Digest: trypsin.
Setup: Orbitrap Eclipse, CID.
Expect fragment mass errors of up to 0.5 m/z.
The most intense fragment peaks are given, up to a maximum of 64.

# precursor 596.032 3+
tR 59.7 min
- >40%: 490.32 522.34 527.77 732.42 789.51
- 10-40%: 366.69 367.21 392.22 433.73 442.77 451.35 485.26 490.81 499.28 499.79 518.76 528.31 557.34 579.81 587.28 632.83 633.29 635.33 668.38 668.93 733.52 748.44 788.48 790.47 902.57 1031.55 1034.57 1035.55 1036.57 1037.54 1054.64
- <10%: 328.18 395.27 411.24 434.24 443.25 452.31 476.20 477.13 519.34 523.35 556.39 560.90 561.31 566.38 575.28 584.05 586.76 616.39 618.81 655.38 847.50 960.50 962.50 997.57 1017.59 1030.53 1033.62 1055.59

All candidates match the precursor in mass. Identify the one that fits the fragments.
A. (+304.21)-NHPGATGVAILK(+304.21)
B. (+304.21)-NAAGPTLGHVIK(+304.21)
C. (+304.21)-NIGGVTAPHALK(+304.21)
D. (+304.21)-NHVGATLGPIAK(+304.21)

Option: D; peptide: (+304.21)-NHVGATLGPIAK(+304.21).

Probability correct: 99%
Marked peaks: 328.18 [b3^2], 366.69 [y4^2], 392.22 [b5^2], 395.27 [y5^2], 433.73 [b6-18^2], 442.77 [b6^2], 451.35 [y1], 452.31 [y1 iso1], 490.32 [b7-18^2], 499.28 [b7^2], 518.76 [b8-18^2], 522.34 [y2], 523.35 [y2 iso1], 527.77 [b8^2], 528.31 [a2], 556.39 [b2], 566.38 [y9^2], 632.83 [b10^2], 635.33 [y3], 655.38 [b3], 668.38 [b11^2], 732.42 [y4], 733.52 [y4 iso1], 789.51 [y5], 790.47 [y5 iso1], 902.57 [y6], 997.57 [b7], 1036.57 [b8-18], 1037.54 [b8-18 iso1], 1054.64 [b8], 1055.59 [b8 iso1]